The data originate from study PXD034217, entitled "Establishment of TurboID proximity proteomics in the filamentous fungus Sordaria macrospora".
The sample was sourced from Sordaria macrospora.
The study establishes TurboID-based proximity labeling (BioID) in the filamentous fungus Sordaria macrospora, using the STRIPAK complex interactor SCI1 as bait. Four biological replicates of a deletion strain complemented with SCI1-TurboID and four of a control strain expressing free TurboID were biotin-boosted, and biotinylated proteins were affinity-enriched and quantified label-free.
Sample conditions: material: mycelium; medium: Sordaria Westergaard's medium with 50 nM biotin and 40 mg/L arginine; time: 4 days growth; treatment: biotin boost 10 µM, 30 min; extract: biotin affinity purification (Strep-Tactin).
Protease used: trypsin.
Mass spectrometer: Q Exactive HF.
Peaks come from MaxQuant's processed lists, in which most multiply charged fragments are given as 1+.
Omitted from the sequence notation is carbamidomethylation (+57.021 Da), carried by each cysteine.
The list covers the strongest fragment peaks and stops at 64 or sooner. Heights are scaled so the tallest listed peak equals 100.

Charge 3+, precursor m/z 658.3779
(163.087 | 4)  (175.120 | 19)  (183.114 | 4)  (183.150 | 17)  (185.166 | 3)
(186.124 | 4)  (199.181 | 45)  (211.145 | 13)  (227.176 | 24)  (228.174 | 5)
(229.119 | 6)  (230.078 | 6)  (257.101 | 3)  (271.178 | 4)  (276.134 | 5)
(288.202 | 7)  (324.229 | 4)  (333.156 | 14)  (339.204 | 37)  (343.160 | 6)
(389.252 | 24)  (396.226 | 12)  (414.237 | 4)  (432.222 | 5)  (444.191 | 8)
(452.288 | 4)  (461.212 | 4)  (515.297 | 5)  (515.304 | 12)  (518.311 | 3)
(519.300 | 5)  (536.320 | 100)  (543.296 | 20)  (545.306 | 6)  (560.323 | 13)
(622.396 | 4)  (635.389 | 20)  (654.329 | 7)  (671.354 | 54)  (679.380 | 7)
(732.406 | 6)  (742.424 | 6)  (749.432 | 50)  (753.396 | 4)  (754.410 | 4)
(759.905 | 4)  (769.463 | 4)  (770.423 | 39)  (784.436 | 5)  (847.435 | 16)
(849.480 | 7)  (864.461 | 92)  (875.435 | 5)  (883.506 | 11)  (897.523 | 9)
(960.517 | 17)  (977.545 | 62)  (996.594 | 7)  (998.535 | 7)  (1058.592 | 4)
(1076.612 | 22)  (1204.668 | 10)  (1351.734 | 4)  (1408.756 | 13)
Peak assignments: 536.320 (y4) | 864.461 (y7) | 977.545 (y8) | 671.354 (int PLQGFQ) | 749.432 (y6) | 199.181 (a2) | 339.204 (int PLQ) | 389.252 (y3) | 227.176 (b2) | 1076.612 (y9) | 635.389 (y5) | 543.296 (int PLQGF) | 175.120 (y1) | 183.150 (int LP-CO) | 960.517 (y8-NH3) | 847.435 (y7-NH3) | 333.156 (int QGF) | 211.145 (int LP) | 1408.756 (y12) | 396.226 (int PLQG) | 1204.668 (y10) | 897.523 (b8) | 996.594 (b9) | 288.202 (y2) | 732.406 (y6-NH3) | 343.160 (int LDN) | 229.119 (int LD) | 230.078 (int DN) | 432.222 (int GFQV) | 276.134 (int FQ) | 271.178 (y2-NH3) | 452.288 (int LPLQ) | 461.212 (int QGFQ) | 759.905 (y13-H2O++) | 1351.734 (y11) | 769.463 (b7) | 324.229 (b3) | 186.124 (y3-H2O++) | 622.396 (b6) | 1058.592 (y9-H2O) | 518.311 (y4-H2O)
Ranking: {"LLPLQGFQVLDNVFTLR": 0.99}
Explained intensity: 82%
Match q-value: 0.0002
Protein's organism: Sordaria macrospora
Neutral mass: 1972.112 Da